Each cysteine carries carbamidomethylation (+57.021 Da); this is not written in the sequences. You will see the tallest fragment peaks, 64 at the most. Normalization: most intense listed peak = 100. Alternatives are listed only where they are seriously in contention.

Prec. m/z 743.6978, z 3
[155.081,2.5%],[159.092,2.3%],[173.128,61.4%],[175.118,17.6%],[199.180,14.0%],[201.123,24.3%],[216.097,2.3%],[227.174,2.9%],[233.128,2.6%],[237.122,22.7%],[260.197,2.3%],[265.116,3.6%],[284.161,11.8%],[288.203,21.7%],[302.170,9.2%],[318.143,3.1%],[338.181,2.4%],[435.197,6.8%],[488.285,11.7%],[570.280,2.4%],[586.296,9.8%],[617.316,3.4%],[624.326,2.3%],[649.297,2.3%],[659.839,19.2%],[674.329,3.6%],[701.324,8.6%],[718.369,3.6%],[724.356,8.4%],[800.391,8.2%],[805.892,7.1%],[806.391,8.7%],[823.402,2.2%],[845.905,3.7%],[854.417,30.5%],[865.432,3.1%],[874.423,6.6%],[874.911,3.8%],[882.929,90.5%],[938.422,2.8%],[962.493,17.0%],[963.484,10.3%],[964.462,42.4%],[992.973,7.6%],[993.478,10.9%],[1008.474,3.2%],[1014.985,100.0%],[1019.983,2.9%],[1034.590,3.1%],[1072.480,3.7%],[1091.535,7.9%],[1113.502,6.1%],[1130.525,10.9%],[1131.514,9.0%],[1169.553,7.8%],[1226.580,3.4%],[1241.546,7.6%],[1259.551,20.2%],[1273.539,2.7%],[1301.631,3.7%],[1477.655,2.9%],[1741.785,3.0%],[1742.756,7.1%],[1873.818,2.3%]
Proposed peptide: TVTYGPYEAREPFTEAELR
Match probability: 99%
Modifications: none | Elemental formula: C100H149N25O33 | Calculated mass: 2228.0750 Da | Intensity explained: 72% | Bonds covered: 15 of 18 | Protein match: Dolichyl-diphosphooligosaccharide--protein glycosyltransferase subunit 1 (MEDL_18296, A0A8S3R481) | Observed mass: 2228.072 Da
Peaks accounted for: {"155.08": "internal GP", "173.13": "a2", "175.12": "y1", "201.12": "b2", "237.12": "internal TY-CO", "265.12": "internal TY", "284.16": "b3-H2O", "288.20": "y2", "302.17": "b3", "318.14": "internal YGP", "488.29": "y4", "624.33": "y10 2+", "659.84": "y11 2+", "718.37": "y6", "724.36": "y12 2+", "805.89": "y13 2+", "806.39": "y13 2+ 13C", "845.91": "y14-NH3 2+", "854.42": "y14 2+", "865.43": "y7", "874.42": "y15-NH3 2+", "882.93": "y15 2+", "962.49": "y8", "964.46": "y16 2+", "1014.99": "y17 2+", "1091.54": "y9"}

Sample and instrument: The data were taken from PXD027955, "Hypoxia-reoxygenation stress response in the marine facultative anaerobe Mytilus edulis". The sample material stems from Mytilus edulis. Sample details: material: digestive gland mitochondria; extract: phosphoprotein enrichment; treatment: hypoxia-reoxygenation (10 min anoxia, 15 min reoxygenation). Peptides were generated by digestion with trypsin. The mass spectrometer was Q Exactive.